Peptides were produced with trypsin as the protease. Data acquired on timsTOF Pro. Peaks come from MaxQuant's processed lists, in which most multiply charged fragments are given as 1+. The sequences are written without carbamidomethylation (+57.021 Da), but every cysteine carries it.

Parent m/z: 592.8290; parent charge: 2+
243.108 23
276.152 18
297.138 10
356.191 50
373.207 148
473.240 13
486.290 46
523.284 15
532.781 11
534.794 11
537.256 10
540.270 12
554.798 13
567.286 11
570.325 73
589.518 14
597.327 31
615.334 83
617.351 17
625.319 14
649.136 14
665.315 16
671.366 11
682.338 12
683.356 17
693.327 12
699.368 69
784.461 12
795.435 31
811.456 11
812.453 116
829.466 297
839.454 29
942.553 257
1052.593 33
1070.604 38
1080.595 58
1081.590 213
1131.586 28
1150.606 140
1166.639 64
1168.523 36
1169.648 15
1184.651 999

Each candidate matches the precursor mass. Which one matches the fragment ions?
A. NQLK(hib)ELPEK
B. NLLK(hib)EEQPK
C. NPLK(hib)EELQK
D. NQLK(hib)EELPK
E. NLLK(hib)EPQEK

Answer: A
Matched b and y ion counts: 12 for A, 1 for B, 1 for C, 9 for D and 2 for E.

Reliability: probable
Fragment annotation:
- y_2, 276.152
- y_3, 373.207
- y_4, 486.290
- y_5, 615.334
- y_6, 829.466
- y_7, 942.553
- y_8, 1070.604
- b_2, 243.108
- b_3, 356.191
- b_4, 570.325
- b_5, 699.368
- b_6, 812.453
- y_5-H2O, 597.327
- y_6-H2O, 811.456
- y_8-H2O, 1052.593
- b_5-NH3, 682.338
- b_6-NH3, 795.435
- a_6, 784.461
- precursor, 1184.651